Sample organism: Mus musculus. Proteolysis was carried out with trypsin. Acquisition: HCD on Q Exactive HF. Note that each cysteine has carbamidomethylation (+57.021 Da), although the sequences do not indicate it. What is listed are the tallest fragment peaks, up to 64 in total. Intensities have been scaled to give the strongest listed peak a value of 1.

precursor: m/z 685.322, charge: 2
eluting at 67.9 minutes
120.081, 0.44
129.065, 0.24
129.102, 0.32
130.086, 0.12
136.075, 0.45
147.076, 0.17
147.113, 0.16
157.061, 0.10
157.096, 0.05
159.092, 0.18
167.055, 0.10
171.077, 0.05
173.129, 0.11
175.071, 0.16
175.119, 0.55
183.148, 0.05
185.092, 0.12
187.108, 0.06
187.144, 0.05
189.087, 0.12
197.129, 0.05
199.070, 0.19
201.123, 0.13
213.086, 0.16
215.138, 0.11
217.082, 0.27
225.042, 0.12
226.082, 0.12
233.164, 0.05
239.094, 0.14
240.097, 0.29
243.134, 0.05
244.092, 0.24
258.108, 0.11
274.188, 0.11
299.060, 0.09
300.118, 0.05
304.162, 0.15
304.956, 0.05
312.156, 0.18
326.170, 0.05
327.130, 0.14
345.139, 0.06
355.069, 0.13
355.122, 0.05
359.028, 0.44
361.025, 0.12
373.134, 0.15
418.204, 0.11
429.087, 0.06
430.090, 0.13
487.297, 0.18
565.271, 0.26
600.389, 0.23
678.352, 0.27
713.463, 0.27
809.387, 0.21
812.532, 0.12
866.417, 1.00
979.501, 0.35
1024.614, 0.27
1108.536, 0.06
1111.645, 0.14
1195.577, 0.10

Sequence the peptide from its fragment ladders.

The neutral mass of the precursor (m/z 685.322, 2+) is 1368.629 Da.

y series (read from the C-terminus; start 19.018, water plus a proton):
y1 175.119: +156.101 = R
y2 304.162: +129.043 = E
y3 418.204: +114.042 = N
y4 565.271: +147.067 = F
y5 678.352: +113.081 = L/I
y7 866.417: +188.065 = a gap, perhaps G + M, or S + T
y8 979.501: +113.084 = L/I
y9 1108.536: +129.035 = E
y10 1195.577: +87.041 = S
Taking the last y ion from MH+ leaves 174.06 = possibly S + S

These singly charged ions give only part of the sequence: [174.06]SEL[188.065]LFNER. Leu and Ile weigh the same, so both are written L.

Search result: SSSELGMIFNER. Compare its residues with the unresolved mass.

The gap of 174.06 is SS, calculated 174.064.
The gap of 188.065 is GM, calculated 188.062.
Its calculated mass is 1368.634 Da, and the precursor gives 1368.629.

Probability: 99%
Peak assignments: 175.119 is y_1 | 304.162 is y_2 | 418.204 is y_3 | 565.271 is y_4 | 678.352 is y_5 | 866.417 is y_7 | 979.501 is y_8 | 1108.536 is y_9 | 1195.577 is y_10 | 175.071 is b_2 | 157.061 is b_2-H2O | 244.092 is b_3-H2O | 373.134 is b_4-H2O | 147.076 is a_2 | 120.081 is imm F